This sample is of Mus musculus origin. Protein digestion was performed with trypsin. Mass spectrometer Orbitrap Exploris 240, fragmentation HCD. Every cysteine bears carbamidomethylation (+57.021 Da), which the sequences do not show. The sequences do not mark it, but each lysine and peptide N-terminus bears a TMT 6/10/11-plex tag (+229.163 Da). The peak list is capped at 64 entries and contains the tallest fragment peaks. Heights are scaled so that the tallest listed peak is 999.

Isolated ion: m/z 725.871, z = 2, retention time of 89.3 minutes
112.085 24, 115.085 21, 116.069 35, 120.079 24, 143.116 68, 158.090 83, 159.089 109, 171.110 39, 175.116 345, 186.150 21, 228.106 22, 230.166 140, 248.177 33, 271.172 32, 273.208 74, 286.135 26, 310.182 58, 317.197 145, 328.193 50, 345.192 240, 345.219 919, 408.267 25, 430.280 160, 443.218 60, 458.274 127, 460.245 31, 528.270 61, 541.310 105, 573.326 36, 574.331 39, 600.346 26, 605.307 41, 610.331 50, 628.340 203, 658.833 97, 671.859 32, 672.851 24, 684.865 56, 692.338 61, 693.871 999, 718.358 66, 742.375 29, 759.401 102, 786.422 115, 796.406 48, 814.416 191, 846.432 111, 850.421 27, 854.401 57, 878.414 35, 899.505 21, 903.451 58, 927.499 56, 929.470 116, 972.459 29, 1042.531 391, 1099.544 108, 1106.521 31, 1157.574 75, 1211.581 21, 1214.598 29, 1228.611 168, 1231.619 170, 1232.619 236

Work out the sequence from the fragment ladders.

For the precursor at m/z 725.871 in charge state 2+, the neutral mass is 1449.727 Da.

Series: y; read from: C-terminus; start: water plus a proton (19.018):
y1 175.116: +156.098 = R
y3 345.219: +170.103 = a gap (could be A + V, or G + L/I, in either order)
y4 460.245: +115.026 = possibly D
y5 573.326: +113.081 = L/I
y6 759.401: +186.075 = W
y7 846.432: +87.031 = S
End of the y ladder to MH+: 604.30 = an unread stretch

Here is the b series, read from the N-terminus and starting from a proton (1.007):
b1 345.192: +344.185 = D with the terminal +229.16
b2 458.274: +113.082 = L/I
b3 605.307: +147.033 = M(+15.99)
b4 692.338: +87.031 = S
b5 878.414: +186.076 = W
b7 1106.521: +228.107 = a gap (could be D + L/I, or E + V, or M + P, in either order)
Step from the last b ion to MH+ less water: 326.20 = an unread stretch

Combined: DLM(+15.99)SWL<gap 115.026><gap 170.103>R. These steps give only the mass of each gap. Mass does not tell L from I, so L stands for either.

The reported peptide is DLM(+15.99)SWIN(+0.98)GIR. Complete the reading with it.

- N(+0.98): calculated 115.027, observed 115.026
- GI: calculated 170.106, observed 170.103
Whole peptide: calculated 1449.749 Da, measured 1449.727.

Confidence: 99%
Identified fragments: {"Imm-R-NH3": 112.085, "y1-NH3": 158.090, "Imm-W": 159.089, "y1": 175.116, "whole tag": 230.166, "y2-NH3": 271.172, "int. IN(+0.98)G": 286.135, "a1": 317.197, "y3-NH3": 328.193, "b1": 345.192, "y3": 345.219, "a2": 430.280, "y4-NH3": 443.218, "b2": 458.274, "y4": 460.245, "b3-CH4SO": 541.310, "y5": 573.326, "b3": 605.307, "b4-CH4SO": 628.340, "b4": 692.338, "parent-CH4SO 2+": 693.871, "y6-NH3": 742.375, "y6": 759.401, "b5-CH4SO": 814.416, "y7": 846.432, "a5": 850.421, "b5": 878.414, "b6-CH4SO": 927.499, "y8-CH4SO": 929.470, "b7-CH4SO": 1042.531, "b8-CH4SO": 1099.544, "b7": 1106.521}